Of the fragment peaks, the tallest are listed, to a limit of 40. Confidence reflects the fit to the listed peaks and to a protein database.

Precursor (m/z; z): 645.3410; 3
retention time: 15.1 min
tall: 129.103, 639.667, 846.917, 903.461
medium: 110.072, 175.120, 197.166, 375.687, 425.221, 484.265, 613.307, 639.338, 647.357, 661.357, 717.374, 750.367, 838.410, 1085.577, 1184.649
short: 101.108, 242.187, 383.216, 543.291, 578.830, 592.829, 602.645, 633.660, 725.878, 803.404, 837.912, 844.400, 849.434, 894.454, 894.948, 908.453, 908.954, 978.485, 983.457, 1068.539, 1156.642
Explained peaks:
175.120 y1 +R
383.216 y3 +AH
484.265 y4 +T
613.307 y5 +E
750.367 y6 +H
375.687 y6^2
849.434 y7 +V
425.221 y7^2
978.485 y8 +E
717.374 y11^2 +RWL
803.404 y13^2 +GD
846.917 y14^2 +S
903.461 y15^2 +I
602.645 y15^3
242.187 b2 +KI
1085.577 b9
543.291 b9^2
1184.649 b10 +V
592.829 b10^2
661.357 b11^2 +H
725.878 b12^2 +E
837.912 y14-18^2
838.410 y14-17^2
894.454 y15-18^2
894.948 y15-17^2
101.108 a1
639.338 precursor-18^3
639.667 precursor-17^3
110.072 H immonium
Call: KISGDRWLEVHETAHR
Reliability: 99%
Could also be: none
Modifications: none; Formula: C84H132N28O25; Precursor error: +4.8 ppm; Intensity explained: 82%; Source protein: Aminodeoxyfutalosine synthase (mqnE, A0A1M6J679); Position in protein: 196-211; Observed mass: 1933.001 Da; Order not fixed by the main ion series: G4-D5, R6-L8, A14-H15

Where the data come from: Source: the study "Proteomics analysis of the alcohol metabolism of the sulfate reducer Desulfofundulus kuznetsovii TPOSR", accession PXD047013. Organism: Desulfofundulus sp. TPOSR. Experimental condition: strain: TPOSR (DSM 110707); genome: GCF_011393055.1; material: cells; treatment: lactate (20 mM) as electron donor; time: mid-exponential phase. Proteolysis: trypsin. Instrument: Orbitrap Exploris 480, HCD.